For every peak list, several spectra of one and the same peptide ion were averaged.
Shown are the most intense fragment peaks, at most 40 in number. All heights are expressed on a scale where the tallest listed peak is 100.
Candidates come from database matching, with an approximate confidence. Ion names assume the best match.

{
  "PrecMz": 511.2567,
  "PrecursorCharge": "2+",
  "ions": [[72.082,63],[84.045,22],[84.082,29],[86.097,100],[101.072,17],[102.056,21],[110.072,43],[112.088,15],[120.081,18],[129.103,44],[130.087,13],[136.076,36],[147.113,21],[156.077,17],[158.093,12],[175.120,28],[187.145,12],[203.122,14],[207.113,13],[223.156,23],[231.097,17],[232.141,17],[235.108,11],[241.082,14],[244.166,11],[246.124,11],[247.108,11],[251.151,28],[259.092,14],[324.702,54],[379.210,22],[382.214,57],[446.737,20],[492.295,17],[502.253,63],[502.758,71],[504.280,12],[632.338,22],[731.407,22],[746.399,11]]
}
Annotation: 175.120 y1 | 232.141 y2 | 379.210 y3 | 492.295 y4 | 324.702 y5++ | 382.214 y6++ | 446.737 y7++ | 259.092 b2 | 158.093 y1-NH3 | 746.399 y6-NH3 | 241.082 b2-H2O | 102.056 a1 | 231.097 a2 | 502.253 parent-H2O++ | 84.045 Imm-E-H2O | 86.097 Imm-L/I | 112.088 Imm-R-NH3 | 120.081 Imm-F | 502.758 parent-H2O++ isotope
Peptide candidates: {"EEDRLFGR": "almost certain, 99%"}
Molecular formula: C43H68N14O15
Calculated monoisotopic mass: 1020.4989 Da
Protein: Tyrosine--tRNA ligase (tyrS, P0AGJ9)
Position in protein: 400-407
Stretches of unproven order: none

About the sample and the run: The sample was prepared from Escherichia coli. Dissociation method: HCD.